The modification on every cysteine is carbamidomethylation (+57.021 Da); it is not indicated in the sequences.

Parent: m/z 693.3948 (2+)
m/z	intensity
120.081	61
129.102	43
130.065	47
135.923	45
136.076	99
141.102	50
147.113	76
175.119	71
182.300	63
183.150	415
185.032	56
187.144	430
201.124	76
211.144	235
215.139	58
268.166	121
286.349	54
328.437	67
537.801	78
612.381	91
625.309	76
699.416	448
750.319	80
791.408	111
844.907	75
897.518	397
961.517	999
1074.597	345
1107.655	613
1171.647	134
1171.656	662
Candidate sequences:
1) TIPLGLDQM[Oxidation]LLR	0.90
Formula: C61H108N16O18S
Error: +0.2 ppm
Share of listed intensity explained: 56%
Cleavages seen: 5 of 11
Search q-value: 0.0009
Measured neutral mass: 1384.775 Da
Order not shown by the fragments: T1-I2, G5-L6, D7-L11
Assigned peaks: 175.119 (y1), 187.144 (a2), 215.139 (b2), 268.166 (internal PLG), 537.801 (y9++), 612.381 (y5-CH4SO), 791.408 (y6), 897.518 (y8-CH4SO), 961.517 (y8), 1074.597 (y9), 1107.655 (y10-CH4SO), 1171.647 (y10)

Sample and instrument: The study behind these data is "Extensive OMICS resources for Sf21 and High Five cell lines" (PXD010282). Species in the dataset: Spodoptera frugiperda and Trichoplusia ni. Experimental condition: strain: High Five; material: cells; extract: tryptic peptides, high pH reversed-phase prefractionated; method: MaxQuant Andromeda peak list, HCD FTMS. Enzyme: trypsin. Multiply charged fragments may be listed at their singly charged m/z, since the data were charge-deconvoluted.